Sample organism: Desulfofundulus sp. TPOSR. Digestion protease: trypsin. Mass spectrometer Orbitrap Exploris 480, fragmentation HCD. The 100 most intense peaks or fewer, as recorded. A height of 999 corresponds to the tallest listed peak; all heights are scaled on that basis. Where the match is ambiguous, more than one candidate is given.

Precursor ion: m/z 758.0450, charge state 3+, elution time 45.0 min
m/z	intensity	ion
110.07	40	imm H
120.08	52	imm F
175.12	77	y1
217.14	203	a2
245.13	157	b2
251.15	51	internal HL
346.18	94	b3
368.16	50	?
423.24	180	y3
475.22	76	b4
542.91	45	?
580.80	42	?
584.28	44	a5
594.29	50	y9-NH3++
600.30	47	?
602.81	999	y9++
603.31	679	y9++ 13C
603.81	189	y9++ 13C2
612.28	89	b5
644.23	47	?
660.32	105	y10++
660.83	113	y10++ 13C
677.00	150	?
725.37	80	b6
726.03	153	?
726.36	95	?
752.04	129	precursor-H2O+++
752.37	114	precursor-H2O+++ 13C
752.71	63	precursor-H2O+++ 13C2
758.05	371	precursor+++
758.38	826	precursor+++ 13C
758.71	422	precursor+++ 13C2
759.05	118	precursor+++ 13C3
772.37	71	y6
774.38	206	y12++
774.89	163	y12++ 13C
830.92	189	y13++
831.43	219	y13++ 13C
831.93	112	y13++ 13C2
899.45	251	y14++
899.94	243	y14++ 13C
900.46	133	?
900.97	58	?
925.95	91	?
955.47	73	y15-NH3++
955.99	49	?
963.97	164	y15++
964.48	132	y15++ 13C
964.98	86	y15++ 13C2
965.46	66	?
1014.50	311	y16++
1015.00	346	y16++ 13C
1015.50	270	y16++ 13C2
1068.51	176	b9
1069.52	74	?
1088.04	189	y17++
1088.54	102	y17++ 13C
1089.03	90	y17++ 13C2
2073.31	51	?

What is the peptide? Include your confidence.
1) PFTEHLIDDYRLAYDTFR (confident, 99%)

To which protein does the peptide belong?
Dissimilatory-type sulfite reductase subunit beta (dsrB, A0A6N7IRC3, Desulfofundulus thermobenzoicus), residues 356 to 373 (other genes whose proteins hold it: 1).

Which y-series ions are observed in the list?
y1, y3, y6, y9, y10, y12, y13, y14, y15, y16 and y17.

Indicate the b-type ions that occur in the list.
b2, b3, b4, b5, b6 and b9.